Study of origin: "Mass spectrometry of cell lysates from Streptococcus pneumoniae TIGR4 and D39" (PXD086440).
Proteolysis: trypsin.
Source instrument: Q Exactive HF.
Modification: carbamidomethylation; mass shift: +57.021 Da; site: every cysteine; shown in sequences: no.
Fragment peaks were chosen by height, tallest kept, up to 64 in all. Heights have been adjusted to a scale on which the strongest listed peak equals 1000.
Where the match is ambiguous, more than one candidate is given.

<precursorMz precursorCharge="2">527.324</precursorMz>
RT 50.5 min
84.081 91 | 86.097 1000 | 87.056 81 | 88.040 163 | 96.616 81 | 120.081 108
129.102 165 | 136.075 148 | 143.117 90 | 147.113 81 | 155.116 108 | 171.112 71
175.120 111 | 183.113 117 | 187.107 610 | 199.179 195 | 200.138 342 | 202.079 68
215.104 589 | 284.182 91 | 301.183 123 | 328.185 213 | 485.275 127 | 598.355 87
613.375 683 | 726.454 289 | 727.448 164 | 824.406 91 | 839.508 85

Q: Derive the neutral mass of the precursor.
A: 1052.633 Da, from (m/z − 1.00728) × 2.

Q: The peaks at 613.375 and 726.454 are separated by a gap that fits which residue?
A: Between the peaks lies a gap of 113.079, matching leucine or isoleucine (L/I), for which the residue mass is 113.084.

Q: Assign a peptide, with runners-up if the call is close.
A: DVIIGVRPGK
Estimated confidence: 99%

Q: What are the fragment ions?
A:
84.081,immonium K-NH3
86.097,immonium L/I
88.040,a1
129.102,y1-H2O
143.117,internal IG-CO
147.113,y1
171.112,internal IG
187.107,a2
215.104,b2
301.183,y3
328.185,b3
613.375,y6
726.454,y7